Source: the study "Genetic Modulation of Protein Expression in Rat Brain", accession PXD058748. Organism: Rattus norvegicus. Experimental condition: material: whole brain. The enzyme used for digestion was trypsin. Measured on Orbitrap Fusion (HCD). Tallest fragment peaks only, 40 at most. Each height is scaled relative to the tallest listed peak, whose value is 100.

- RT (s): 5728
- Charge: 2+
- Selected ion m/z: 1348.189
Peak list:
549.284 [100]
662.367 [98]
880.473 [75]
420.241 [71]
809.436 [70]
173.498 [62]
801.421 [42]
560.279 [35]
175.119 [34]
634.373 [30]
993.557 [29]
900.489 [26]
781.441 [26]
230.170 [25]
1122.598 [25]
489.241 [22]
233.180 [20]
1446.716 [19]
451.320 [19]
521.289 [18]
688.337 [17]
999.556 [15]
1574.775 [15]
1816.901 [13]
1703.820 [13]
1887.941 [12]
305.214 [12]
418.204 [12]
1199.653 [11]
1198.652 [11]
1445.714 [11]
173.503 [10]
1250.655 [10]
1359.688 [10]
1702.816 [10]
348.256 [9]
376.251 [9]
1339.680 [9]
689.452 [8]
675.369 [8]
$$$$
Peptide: [TMTpro]-DELFALEQSC[Carbamidomethyl]AQVVLQAANER
Probability: 99%
Mods: a TMTpro tag on the N-terminus and carbamidomethylation on C10
Formula: C109[13C]7H188N30[15N]2O39S
Calculated monoisotopic mass: 2694.3608 Da
Explained intensity: 78%
Bond coverage: 17 of 20
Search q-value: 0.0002
Precursor neutral mass: 2694.363 Da
Order not shown by the fragments: S9-C10, A11-Q12, N19-E20
Peak assignments: 175.119 [y1]; 418.204 [y3]; 489.241 [y4]; 560.279 [y5]; 688.337 [y6]; 801.421 [y7]; 900.489 [y8]; 999.556 [y9]; 1198.652 [y11]; 1445.714 [y13]; 1702.816 [y15]; 420.241 [b1]; 549.284 [b2]; 662.367 [b3]; 809.436 [b4]; 880.473 [b5]; 993.557 [b6]; 1122.598 [b7]; 1250.655 [b8]; 521.289 [a2]; 634.373 [a3]; 781.441 [a4]; 1339.680 [p-17^2]; 305.214 [tag ion]; 1199.653 [y11 13C]; 1703.820 [y15 13C]